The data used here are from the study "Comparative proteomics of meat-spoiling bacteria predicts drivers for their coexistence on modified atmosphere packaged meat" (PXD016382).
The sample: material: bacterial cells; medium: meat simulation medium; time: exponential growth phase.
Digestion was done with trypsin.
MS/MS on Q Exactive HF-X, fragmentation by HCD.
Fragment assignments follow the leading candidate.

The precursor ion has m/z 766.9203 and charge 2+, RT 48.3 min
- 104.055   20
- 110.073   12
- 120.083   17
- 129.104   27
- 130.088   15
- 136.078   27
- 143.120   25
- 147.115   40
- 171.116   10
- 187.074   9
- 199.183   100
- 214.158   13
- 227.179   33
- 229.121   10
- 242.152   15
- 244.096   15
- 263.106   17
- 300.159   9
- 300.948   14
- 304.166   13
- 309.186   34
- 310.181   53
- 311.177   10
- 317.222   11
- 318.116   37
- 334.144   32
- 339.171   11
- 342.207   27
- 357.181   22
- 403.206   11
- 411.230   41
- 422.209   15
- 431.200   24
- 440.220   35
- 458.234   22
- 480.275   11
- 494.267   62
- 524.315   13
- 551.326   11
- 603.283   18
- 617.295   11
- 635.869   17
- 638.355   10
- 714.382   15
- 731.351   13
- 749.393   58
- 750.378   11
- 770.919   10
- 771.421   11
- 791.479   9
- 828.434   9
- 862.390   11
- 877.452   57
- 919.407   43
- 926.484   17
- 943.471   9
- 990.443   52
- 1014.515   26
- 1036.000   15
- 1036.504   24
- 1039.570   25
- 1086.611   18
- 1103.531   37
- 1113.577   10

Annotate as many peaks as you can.
110.073,immonium H
120.083,immonium F
129.104,y1-H2O
130.088,y1-NH3
136.078,immonium Y
147.115,y1
242.152,internal AIG
263.106,b2
300.159,internal DAI
310.181,y2
334.144,b3
357.181,internal DAIG
494.267,y4
635.869,y12^2
791.479,y7
926.484,b9
1039.570,b10
1086.611,y10

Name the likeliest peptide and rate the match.
FDAIGTHALIPSYK - near certain
Likely interfering peptide: ADMIIAGMNPTDER/2 at m/z 767.37, with b2 187.074, y2 304.166, b3 318.116, b4 431.200, y5 617.295, y7 862.390, y8 919.407, y9 990.443, y10 1103.531